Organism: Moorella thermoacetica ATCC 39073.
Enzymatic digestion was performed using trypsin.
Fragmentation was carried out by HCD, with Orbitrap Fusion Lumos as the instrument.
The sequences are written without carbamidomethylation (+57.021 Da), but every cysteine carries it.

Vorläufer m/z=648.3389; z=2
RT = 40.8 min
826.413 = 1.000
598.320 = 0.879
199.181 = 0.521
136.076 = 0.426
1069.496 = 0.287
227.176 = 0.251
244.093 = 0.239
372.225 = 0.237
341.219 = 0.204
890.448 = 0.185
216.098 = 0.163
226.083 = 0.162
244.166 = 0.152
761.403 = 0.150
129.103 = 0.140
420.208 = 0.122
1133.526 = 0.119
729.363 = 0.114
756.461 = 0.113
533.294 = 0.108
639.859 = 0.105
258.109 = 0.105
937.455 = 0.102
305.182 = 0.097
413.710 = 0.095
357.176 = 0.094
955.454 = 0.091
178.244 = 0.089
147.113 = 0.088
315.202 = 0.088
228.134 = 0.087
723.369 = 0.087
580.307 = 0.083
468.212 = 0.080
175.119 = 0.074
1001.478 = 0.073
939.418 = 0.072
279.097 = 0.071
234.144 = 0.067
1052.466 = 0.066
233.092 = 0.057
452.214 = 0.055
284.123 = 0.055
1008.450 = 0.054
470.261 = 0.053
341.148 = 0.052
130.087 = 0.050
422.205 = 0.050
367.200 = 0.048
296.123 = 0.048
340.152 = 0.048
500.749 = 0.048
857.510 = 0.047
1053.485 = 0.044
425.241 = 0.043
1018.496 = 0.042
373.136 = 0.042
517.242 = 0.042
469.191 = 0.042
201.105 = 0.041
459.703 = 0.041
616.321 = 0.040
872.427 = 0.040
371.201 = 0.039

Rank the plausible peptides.
LLNEPMPEGPAK
Probability correct: 0.99

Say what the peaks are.
129.103 [y1-H2O], 130.087 [y1-NH3], 147.113 [y1], 199.181 [a2], 216.098 [int(NE-CO)], 226.083 [int(NE-H2O)], 227.176 [b2], 228.134 [int(LN)], 244.093 [int(NE)], 284.123 [int(PEG)], 315.202 [y3], 341.148 [int(NEP)], 341.219 [b3], 357.176 [int(LNE)], 372.225 [y4], 413.710 [y8^2], 452.214 [int(PEGPA)], 470.261 [b4], 580.307 [y6-H2O], 598.320 [y6], 729.363 [y7], 826.413 [y8], 955.454 [y9], 1052.466 [y10-NH3], 1069.496 [y10]
Likely interfering peptide: YNQEIDIDASK (2+), giving 234.144 [y2], 305.182 [y3], 420.208 [y4], 533.294 [y5], 761.403 [y7], 890.448 [y8]